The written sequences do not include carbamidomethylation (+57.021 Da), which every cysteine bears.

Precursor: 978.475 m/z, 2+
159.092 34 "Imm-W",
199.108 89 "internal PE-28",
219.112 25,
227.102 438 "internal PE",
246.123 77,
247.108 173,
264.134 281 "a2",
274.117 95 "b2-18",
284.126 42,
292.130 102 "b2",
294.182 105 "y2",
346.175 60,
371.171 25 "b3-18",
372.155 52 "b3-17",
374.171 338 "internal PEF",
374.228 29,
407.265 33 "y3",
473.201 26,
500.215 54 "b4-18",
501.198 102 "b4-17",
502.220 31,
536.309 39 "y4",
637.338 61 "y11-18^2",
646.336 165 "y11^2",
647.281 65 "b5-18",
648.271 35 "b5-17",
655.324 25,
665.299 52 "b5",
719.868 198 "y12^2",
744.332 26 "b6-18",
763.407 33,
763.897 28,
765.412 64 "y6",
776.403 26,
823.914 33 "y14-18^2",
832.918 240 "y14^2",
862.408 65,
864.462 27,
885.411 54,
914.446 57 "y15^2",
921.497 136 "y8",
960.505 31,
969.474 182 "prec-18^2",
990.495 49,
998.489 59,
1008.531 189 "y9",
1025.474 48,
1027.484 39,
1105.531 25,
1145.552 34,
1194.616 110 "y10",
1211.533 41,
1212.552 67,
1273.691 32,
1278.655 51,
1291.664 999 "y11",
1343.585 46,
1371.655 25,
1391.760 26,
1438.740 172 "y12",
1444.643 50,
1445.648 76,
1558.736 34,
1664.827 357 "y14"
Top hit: QYPEFPWSGVQTEIFK
Probability correct: 99%
Modifications: none | Elemental formula: C94H130N20O26 | Calculated monoisotopic mass: 1954.9465 Da | Measured neutral mass: 1954.935 Da

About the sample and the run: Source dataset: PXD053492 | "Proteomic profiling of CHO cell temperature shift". Species sampled: Cricetulus griseus. The protease here was trypsin. Acquisition: HCD on Orbitrap Eclipse.